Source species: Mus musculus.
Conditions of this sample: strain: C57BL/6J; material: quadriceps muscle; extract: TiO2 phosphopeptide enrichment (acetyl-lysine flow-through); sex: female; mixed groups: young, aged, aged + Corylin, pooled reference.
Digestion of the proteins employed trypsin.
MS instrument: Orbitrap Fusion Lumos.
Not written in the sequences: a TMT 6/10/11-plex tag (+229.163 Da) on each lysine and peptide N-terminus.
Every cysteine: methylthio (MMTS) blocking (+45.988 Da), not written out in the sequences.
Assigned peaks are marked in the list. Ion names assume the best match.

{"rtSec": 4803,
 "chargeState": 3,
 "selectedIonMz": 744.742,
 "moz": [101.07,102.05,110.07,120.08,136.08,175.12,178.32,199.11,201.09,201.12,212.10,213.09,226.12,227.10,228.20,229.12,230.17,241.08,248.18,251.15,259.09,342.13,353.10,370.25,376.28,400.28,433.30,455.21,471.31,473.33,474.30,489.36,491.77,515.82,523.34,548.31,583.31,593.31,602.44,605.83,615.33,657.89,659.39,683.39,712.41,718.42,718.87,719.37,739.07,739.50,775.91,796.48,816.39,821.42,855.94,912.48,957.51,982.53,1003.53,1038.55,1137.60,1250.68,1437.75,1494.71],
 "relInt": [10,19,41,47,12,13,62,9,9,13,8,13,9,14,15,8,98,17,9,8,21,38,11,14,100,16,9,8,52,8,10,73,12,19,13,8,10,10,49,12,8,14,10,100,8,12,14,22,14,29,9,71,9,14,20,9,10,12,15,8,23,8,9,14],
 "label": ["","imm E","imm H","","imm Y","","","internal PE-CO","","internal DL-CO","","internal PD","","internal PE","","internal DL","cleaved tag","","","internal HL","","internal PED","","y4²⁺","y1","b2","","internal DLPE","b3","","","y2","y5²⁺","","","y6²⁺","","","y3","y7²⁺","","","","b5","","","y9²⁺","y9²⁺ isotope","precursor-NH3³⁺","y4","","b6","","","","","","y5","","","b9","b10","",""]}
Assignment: GLAPDLPEDLY[Phospho]HLIK
Posterior probability: 99%
Mods: phosphorylation on Y11
Elemental formula: C95[13C]8H165N20[15N]2O30P
Monoisotopic mass: 2231.2009 Da
Intensity explained: 66%
Bond coverage: 11 of 14
From protein: Small ribosomal subunit protein uS15 (Rps13, P62301)
Stretches of unproven order: G1-L2, P4-D5, P7-E8